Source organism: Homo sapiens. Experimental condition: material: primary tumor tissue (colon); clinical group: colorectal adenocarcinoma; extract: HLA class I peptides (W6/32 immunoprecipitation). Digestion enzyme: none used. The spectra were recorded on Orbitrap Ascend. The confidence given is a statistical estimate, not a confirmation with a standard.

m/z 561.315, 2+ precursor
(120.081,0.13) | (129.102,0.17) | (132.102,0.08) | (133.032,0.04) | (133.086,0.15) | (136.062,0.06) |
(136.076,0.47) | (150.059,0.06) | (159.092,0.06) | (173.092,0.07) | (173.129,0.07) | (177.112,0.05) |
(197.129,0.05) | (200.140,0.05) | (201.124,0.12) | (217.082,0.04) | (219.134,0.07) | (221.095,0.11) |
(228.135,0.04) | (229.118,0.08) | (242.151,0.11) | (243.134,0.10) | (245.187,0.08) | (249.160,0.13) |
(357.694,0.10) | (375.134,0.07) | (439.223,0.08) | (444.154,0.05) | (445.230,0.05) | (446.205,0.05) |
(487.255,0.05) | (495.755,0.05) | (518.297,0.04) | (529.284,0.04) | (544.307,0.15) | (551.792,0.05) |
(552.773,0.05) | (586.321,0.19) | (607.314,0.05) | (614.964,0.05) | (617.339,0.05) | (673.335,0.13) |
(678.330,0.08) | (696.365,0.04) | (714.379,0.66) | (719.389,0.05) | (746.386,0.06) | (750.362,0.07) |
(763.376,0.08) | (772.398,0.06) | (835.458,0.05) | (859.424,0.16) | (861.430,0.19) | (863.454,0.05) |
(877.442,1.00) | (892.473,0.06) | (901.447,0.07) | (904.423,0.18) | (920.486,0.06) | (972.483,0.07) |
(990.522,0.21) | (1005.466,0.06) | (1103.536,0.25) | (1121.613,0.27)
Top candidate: KEQTVQYIL
Confidence in the match: confident
Elemental formula: C51H84N12O16
Theoretical neutral mass: 1120.6128 Da
Matched intensity: 46%
Bond coverage: 5 of 8
Order taken from the database: K1-T4
Peak assignments: b7 = 877.442 | b6 = 714.379 | imm. Y = 136.076 | b8 = 990.522 | b5 = 586.321 | b7-H2O = 859.424 | internal-TV = 201.124 | b6^2+ = 357.694 | y2 = 245.187 | b7^2+ = 439.223 | y1 = 132.102 | internal-TV-CO = 173.129 | b4 = 487.255 | internal-VQ-CO = 200.140 | b6-H2O = 696.365 | y4-H2O = 518.297 | internal-VQ = 228.135